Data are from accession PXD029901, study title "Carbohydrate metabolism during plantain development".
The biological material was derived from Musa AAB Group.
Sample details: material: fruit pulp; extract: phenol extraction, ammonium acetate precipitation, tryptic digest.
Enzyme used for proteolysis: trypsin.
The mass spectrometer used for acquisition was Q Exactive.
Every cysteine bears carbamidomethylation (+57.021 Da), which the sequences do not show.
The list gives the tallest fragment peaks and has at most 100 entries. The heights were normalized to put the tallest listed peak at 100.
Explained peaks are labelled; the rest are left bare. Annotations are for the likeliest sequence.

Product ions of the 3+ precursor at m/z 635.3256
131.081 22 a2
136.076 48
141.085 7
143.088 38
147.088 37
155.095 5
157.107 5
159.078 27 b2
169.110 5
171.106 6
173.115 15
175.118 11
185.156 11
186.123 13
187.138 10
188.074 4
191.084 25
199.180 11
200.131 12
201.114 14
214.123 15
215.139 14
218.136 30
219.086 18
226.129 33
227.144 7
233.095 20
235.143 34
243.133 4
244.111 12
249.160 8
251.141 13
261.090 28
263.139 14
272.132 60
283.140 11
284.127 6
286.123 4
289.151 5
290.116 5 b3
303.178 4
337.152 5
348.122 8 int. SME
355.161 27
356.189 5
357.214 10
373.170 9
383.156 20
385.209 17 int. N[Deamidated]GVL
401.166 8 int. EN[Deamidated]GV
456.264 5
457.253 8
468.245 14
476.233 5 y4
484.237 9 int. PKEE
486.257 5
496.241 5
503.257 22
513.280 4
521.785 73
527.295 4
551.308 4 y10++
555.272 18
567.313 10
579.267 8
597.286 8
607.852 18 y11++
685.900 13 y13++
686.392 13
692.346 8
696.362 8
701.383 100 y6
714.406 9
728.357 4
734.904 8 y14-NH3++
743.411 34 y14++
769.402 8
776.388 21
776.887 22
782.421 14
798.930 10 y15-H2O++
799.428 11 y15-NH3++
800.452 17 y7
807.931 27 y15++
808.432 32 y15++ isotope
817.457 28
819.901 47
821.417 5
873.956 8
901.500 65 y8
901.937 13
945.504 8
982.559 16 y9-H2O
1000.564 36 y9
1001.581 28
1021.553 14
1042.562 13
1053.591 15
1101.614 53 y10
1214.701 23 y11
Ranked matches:
1. ASMEN[Deamidated]GVLTVTVPKEEAK [good]
Mods: deamidation on N5
Calculated mass: 1902.9608 Da
Precursor error: -3.1 ppm
Explained intensity: 33%
Bonds covered: 11 of 17
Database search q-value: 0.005
Order taken from the database: A1-S2, G6-V7, P13-K14, E15-K18